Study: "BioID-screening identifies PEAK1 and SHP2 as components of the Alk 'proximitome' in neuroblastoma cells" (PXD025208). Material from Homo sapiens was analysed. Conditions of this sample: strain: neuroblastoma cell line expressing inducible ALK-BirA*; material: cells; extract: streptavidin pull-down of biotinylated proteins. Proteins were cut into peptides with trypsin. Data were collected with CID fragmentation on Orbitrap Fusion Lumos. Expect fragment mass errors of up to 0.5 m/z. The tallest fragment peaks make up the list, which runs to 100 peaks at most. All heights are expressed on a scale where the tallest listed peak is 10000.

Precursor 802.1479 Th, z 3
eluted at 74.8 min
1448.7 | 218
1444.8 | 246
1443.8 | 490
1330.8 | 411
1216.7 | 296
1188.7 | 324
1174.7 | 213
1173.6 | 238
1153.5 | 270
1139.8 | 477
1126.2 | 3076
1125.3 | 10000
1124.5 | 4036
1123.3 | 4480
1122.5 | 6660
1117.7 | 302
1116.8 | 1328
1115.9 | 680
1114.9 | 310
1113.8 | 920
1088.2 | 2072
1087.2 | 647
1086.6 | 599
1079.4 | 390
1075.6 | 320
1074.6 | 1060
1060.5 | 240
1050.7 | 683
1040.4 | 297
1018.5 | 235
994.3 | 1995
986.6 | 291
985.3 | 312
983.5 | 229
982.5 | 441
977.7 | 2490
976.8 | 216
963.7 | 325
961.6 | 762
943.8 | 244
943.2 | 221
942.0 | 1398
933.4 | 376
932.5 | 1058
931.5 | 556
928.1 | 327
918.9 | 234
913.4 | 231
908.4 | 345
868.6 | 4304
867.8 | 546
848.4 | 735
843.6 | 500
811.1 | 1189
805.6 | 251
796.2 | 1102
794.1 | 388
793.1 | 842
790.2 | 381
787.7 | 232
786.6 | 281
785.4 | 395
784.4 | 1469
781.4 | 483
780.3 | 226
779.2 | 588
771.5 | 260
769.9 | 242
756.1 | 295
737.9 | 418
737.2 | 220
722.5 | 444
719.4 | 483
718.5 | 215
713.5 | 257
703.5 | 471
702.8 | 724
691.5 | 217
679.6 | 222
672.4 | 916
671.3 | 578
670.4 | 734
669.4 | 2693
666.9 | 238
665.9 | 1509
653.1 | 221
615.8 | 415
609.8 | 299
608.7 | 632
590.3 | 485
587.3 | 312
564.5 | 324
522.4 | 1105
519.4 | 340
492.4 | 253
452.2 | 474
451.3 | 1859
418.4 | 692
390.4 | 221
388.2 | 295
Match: [TMTpro]-LTAEELLNK[TMTpro]DFAK[TMTpro]
Assignment confidence: 99%
Other possibilities: none close
Elemental formula: C91[13C]21H185N19[15N]6O31 | Theoretical neutral mass: 2403.4195 Da | Mass error: +1.0 ppm | Intensity explained: 35% | Backbone bonds with an ion: 12 of 12 | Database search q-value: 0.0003 | From protein: AP2-associated protein kinase 1 (AAK1, Q2M2I8) | Organism: Homo sapiens | Observed mass: 2403.422 Da | Residues whose order the peaks leave open: none
Fragment assignments:
451.3: y1
522.4: y2
669.4: y3
784.4: y4
1216.7: y5
1330.8: y6
665.9: y6^2+
1443.8: y7
722.5: y7^2+
843.6: y9^2+
994.3: y12^2+
418.4: b1
519.4: b2
590.3: b3
719.4: b4
848.4: b5
961.6: b6
1074.6: b7
1188.7: b8
811.1: b9^2+
868.6: b10^2+
942.0: b11^2+
977.7: b12^2+
796.2: prec-H2O^3+
452.2: y1 isotope
670.4: y3 isotope
785.4: y4 isotope
1075.6: b7 isotope
1444.8: y7 isotope